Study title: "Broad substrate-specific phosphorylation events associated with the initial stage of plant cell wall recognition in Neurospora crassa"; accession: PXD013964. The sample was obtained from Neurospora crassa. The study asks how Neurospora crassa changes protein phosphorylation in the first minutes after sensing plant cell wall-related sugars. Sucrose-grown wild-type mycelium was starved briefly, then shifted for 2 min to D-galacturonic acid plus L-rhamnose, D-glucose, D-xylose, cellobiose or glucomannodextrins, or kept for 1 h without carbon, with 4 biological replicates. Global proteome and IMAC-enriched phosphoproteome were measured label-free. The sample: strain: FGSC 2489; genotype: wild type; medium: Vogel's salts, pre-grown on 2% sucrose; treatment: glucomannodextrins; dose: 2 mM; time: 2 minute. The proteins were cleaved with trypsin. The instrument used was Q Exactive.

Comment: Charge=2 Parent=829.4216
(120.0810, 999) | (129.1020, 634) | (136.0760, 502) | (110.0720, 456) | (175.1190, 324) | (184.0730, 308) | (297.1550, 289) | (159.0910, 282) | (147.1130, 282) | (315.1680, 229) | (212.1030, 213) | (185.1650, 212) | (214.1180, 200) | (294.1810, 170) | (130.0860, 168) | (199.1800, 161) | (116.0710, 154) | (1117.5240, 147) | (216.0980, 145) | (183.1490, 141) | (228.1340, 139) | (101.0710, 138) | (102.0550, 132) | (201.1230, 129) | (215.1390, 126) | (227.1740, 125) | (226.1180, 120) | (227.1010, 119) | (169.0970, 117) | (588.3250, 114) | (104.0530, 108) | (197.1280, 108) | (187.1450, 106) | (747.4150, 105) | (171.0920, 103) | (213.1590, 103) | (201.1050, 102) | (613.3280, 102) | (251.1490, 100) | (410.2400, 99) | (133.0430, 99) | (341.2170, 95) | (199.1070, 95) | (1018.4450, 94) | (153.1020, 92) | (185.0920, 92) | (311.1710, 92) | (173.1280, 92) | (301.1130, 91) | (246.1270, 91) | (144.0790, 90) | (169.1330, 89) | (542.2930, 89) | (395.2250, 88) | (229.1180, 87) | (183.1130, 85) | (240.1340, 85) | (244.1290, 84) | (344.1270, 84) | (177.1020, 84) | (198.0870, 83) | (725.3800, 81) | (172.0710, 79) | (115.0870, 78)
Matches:
1) VNTLIVC[+57.0215]GGMAFTFK (prob. 0.99)
Modifications: carbamidomethylation on C7; Formula: C75H120N18O20S2; Theoretical neutral mass: 1656.8368 Da; Error: -4.9 ppm; Source protein: Phosphoglycerate kinase (pgk-1, P38667); Protein positions: 231-245; Taxon: Neurospora crassa; Neutral mass: 1656.829 Da; Order taken from the database: V1-N2, C7-M10
Fragment matches:
ion	m/z
Imm-F	120.0810
y1-18	129.1020
b3-18	297.1550
y1	147.1130
b3	315.1680
b2	214.1180
y2	294.1810
y1-17	130.0860
y10	1117.5240
Imm-M	104.0530
y5	613.3280
b4-18	410.2400
Imm-C(cam)	133.0430
y9	1018.4450
y4	542.2930
y3	395.2250